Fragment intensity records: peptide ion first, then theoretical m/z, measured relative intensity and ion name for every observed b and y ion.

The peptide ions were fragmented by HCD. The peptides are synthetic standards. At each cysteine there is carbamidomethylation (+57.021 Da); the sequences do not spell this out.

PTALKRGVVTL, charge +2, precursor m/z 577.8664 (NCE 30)
```
132.102|17 y1
199.108|35 b2
233.150|55 y2
256.166|2 b5++
270.145|26 b3
332.218|5 y3
383.229|11 b4
412.261|24 b8++
443.298|3 y8++
461.795|100 b9++
478.816|29 y9++
511.324|3 b5
512.319|83 b10++
529.340|57 y10++
644.409|16 y6
667.425|7 b6
772.504|30 y7
823.515|22 b8
885.588|29 y8
922.583|35 b9
956.625|61 y9
1057.673|35 y10
```

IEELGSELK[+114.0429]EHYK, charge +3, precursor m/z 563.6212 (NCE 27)
```
147.113|4 y1
243.134|36 b2
310.176|5 y2
372.177|10 b3
447.235|5 y3
466.253|2 y6++
485.261|1 b4
530.775|2 y7++
557.293|1 b9++
574.291|7 y8++
576.278|7 y4
602.801|36 y9++
629.314|2 b6
659.344|33 y10++
723.865|100 y11++
758.357|2 b7
771.875|1 b12++
788.386|85 y12++
818.416|10 y5
871.441|2 b8
931.500|6 y6
1060.542|3 y7
1147.574|3 y8
1204.596|7 y9
```

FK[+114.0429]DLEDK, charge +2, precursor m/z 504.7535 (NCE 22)
```
147.113|35 y1
262.140|100 y2
390.214|46 b2
391.182|15 y3
431.219|14 y6++
618.325|10 b4
619.293|97 y5
747.367|71 b5
861.431|28 y6
862.394|42 b6
```

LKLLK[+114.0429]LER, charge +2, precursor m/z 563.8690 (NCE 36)
```
175.119|13 y1
242.186|14 b2
304.162|4 y2
355.270|9 b3
417.246|9 y3
507.327|17 y7++
659.383|27 y4
772.468|49 y5
885.552|100 y6
1013.647|6 y7
```

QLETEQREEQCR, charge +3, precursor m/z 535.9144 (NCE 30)
```
175.119|2 y1
242.150|4 b2
335.150|2 y2
439.201|11 y6++
463.208|5 y3
503.230|43 y7++
567.751|32 y8++
592.251|4 y4
618.275|88 y9++
682.797|100 y10++
721.293|4 y5
739.339|16 y11++
```